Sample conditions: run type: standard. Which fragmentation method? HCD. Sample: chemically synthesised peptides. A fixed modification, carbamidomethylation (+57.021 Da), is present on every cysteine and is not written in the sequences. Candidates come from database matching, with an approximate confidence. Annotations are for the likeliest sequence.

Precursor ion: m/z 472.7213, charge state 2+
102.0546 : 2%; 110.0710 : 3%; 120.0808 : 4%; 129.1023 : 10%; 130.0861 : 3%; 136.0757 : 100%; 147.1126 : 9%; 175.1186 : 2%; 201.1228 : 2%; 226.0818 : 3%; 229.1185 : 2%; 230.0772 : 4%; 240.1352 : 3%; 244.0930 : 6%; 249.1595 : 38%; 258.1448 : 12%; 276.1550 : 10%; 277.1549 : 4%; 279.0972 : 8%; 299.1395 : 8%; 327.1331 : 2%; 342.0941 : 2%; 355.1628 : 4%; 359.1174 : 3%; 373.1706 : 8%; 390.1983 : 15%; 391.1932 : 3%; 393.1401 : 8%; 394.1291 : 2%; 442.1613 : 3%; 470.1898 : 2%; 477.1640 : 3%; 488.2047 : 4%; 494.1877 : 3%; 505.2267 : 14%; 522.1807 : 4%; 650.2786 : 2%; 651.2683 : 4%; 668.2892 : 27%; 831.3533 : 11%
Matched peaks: 147.1126 -> y1+ | 276.1550 -> y2+ | 390.1983 -> y3+ | 505.2267 -> y4+ | 668.2892 -> y5+ | 831.3533 -> y6+ | 277.1549 -> b2+ | 129.1023 -> y1-H2O+ | 130.0861 -> y1-NH3+ | 258.1448 -> y2-H2O+ | 373.1706 -> y3-NH3+ | 650.2786 -> y5-H2O+ | 249.1595 -> a2+ | 226.0818 -> internal-NE-H2O | 230.0772 -> internal-DN | 244.0930 -> internal-NE | 279.0972 -> internal-YD | 299.1395 -> internal-YY-CO | 327.1331 -> internal-YY | 359.1174 -> internal-DNE | 393.1401 -> internal-YDN | 442.1613 -> internal-YYD | 522.1807 -> internal-YDNE | 102.0546 -> imm. E | 136.0757 -> imm. Y
Best hit: LYYDNEK
Match probability: 99%
PTMs: none | Calculated mass: 943.4287 Da | Share of listed intensity explained: 88%